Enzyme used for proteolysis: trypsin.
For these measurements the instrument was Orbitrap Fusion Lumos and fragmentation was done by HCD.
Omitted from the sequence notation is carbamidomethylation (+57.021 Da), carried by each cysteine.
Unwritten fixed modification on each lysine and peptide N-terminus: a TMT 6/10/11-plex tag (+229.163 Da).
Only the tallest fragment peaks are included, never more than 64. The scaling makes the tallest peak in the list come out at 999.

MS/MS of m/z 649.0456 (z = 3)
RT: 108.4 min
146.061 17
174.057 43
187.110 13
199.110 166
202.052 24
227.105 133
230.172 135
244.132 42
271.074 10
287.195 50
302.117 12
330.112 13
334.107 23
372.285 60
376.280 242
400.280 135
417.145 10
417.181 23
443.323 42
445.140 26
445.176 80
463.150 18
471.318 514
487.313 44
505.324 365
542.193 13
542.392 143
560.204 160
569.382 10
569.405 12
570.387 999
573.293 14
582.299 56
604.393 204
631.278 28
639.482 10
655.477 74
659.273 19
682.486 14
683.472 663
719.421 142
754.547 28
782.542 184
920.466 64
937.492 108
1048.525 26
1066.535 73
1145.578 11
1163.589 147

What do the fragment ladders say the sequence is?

A neutral mass of 1944.115 Da follows from the precursor at m/z 649.0456 with charge 3+.

y ions: C-terminus first, starting mass water plus a proton (19.018):
y1 376.280: +357.262 = K(+229.16)
y2 505.324: +129.044 = E
y3 604.393: +99.069 = V
y4 719.421: +115.028 = D
y 937.492: +218.071 = a gap (could be A + M(+15.99), or M + S, in either order)
y 1066.535: +129.043 = E
y 1163.589: +97.054 = P
Between the last y ion and the whole peptide (MH+): 781.53 = an unread stretch

b ladder, read from the N-terminal end, beginning with a proton (1.007):
b1 287.195: +286.188 = G with the terminal +229.16
b2 400.280: +113.085 = L/I
b3 471.318: +71.038 = A
b4 570.387: +99.069 = V
b5 683.472: +113.085 = L/I
b6 782.542: +99.070 = V

That gives GLAVLVPE{218.071}DVEK; these steps do not settle the rest. L = Leu or Ile.

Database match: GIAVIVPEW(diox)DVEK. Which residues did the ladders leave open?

- W(diox): calculated 218.069, observed 218.071
Calculated mass 1944.097 Da; observed 1944.115 Da.

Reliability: 0.90
Peak identities:
b4	570.387
b5	683.472
b3	471.318
y2	505.324
y1	376.280
y3	604.393
b6	782.542
internal-PE-CO	199.110
internal-PEW(diox)D	560.204
y7	1163.589
a4	542.392
y4	719.421
b2	400.280
whole tag	230.172
internal-PE	227.105
y5	937.492
internal-PEW(diox)	445.176
a5	655.477
y6	1066.535
y5-NH3	920.466
a2	372.285
y7++	582.299
b1	287.195
y2-H2O	487.313
a3	443.323
a6	754.547
internal-EW(diox)D-H2O	445.140
y6-H2O	1048.525
internal-W(diox)D	334.107
internal-PEW(diox)DV	659.273
internal-EW(diox)D	463.150
y7-H2O++	573.293
y7-H2O	1145.578